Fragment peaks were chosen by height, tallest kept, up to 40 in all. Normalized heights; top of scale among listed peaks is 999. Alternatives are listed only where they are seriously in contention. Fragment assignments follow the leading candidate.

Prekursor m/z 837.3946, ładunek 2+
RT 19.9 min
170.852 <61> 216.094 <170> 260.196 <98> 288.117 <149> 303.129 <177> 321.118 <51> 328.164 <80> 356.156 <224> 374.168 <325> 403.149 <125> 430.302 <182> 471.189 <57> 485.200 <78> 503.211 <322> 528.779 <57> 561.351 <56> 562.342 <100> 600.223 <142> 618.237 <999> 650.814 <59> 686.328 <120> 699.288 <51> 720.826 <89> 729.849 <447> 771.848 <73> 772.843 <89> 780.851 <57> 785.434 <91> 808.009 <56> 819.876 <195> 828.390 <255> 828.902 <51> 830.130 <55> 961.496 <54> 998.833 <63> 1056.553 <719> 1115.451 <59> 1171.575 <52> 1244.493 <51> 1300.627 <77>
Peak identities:
260.196 y2 +KI
430.302 y4 +GI
785.434 y7 +SHM
1056.553 y10 +PSS
528.779 y10++
1171.575 y11 +D
1300.627 y12 +E
650.814 y12++
686.328 y13++ +A
729.849 y14++ +S
303.129 b3 +SQS
374.168 b4 +A
503.211 b5 +E
618.237 b6 +D
1244.493 b12
771.848 b15++ +GIK
356.156 b4-H2O
485.200 b5-H2O
600.223 b6-H2O
699.288 b14-NH3++
828.390 precursor-H2O++
288.117 internal SAE
403.149 internal SAED
Top hit: SQSAEDPSSSHMGIKI
Chance of being right: 99%
Other candidates: none close
Calculated mass: 1672.7726 Da
Precursor mass error: +1.2 ppm
Share of listed intensity explained: 78%
Backbone bonds with an ion: 9 of 15
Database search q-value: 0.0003
Species: Mus musculus
Stretches of unproven order: S1-Q2, P7-S9, S10-M12, G13-I14

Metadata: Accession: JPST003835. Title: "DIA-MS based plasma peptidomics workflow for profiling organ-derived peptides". The biological material was derived from Mus musculus. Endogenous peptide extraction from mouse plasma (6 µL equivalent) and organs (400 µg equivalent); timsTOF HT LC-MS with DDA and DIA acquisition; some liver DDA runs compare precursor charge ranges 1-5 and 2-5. Experimental condition: material: muscle; extract: endogenous peptide extract. These are peptides measured without any protease digest. Acquisition was done on timsTOF HT.